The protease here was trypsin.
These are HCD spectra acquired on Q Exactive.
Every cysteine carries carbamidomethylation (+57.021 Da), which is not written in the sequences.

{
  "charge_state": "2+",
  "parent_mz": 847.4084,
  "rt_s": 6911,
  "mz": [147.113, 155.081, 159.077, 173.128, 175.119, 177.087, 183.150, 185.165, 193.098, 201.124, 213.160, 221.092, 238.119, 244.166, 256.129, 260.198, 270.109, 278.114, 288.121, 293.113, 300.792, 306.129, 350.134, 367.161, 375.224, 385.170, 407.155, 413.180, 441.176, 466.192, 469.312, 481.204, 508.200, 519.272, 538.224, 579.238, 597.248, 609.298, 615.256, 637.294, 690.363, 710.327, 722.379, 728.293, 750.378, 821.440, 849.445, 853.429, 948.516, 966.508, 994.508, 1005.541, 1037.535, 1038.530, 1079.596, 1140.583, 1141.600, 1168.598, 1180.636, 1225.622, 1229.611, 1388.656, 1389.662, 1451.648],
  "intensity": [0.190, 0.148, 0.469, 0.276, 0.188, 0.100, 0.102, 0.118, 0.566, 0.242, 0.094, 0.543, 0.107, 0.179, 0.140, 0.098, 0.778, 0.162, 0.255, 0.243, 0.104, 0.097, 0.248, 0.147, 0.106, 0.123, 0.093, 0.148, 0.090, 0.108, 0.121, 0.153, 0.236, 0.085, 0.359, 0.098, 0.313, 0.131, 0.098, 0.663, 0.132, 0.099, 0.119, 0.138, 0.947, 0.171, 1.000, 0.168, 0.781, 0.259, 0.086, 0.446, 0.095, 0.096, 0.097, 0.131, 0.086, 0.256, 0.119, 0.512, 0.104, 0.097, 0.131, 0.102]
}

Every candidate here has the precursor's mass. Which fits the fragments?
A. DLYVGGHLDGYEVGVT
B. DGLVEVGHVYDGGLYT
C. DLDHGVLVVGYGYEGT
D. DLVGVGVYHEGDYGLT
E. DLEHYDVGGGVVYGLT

It's C: DLDHGVLVVGYGYEGT. How many b and y ions match? 1 for A, 0 for B, 11 for C, 0 for D and 0 for E.

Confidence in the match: very high
Ions assigned:
159.077,y_2-18
177.087,y_2
185.165,int VL-28
193.098,int GY-28
201.124,a_2
213.160,int VL
221.092,int GY
278.114,int GYG
288.121,y_3-18
293.113,int YE
306.129,y_3
350.134,int GYE
407.155,int GYEG
441.176,int GYGY
481.204,b_4
508.200,y_5-18
538.224,b_5
609.298,a_6
637.294,b_6
722.379,a_7
728.293,y_7-18
750.378,b_7
849.445,b_8
948.516,b_9
1005.541,b_10
1168.598,b_11
1225.622,b_12